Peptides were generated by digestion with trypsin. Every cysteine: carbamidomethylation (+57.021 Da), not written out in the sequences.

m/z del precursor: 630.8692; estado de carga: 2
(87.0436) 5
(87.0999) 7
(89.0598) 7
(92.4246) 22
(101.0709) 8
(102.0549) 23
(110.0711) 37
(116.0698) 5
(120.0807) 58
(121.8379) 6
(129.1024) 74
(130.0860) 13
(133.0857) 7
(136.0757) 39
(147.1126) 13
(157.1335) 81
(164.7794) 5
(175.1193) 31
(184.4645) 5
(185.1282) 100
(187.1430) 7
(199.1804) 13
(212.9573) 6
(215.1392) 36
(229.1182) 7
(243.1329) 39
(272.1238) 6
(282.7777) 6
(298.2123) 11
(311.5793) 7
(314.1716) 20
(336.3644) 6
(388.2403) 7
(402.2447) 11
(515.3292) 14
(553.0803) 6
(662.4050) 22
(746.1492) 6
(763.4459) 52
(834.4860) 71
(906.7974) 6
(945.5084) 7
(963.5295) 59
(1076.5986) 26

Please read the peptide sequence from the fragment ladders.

The uncharged mass of the precursor at m/z 630.8692 (2+) is 1259.724 Da.

Reading the y ions from the C-terminus, with water plus a proton (19.018) as the start:
y1 175.1193: +156.1015 = R
y3 402.2447: +227.1254 = perhaps A + R, or L/I + N, or Q + V (order unknown)
y4 515.3292: +113.0845 = L/I
y5 662.4050: +147.0758 = F
y6 763.4459: +101.0409 = T
y7 834.4860: +71.0401 = A
y8 963.5295: +129.0435 = E
y9 1076.5986: +113.0691 = L/I
Beyond the last y ion, up to the whole peptide (MH+): 184.13 = perhaps A + L/I (order unknown)

b series read N-terminus first; origin at a proton (1.007):
b2 185.1282: +184.1209 = perhaps A + L/I (order unknown)
b3 298.2123: +113.0841 = L/I

These steps get as far as <184.1209>LEATFL<227.1254>R, leaving the gaps open. L stands for leucine or isoleucine, which have the same mass.

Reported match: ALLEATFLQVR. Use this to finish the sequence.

184.1209 Da is AL, whose residues add up to 184.121.
227.1254 Da is QV, whose residues add up to 227.127.
The peptide's calculated mass is 1259.724 Da.

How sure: almost certain, 99%
Explained peaks:
  101.0709 immonium Q
  102.0549 immonium E
  120.0807 immonium F
  157.1335 a2
  175.1193 y1
  185.1282 b2
  215.1392 internal-LE-28
  243.1329 internal-LE
  298.2123 b3
  314.1716 internal-LEA
  402.2447 y3
  515.3292 y4
  662.4050 y5
  763.4459 y6
  834.4860 y7
  945.5084 y8-18
  963.5295 y8
  1076.5986 y9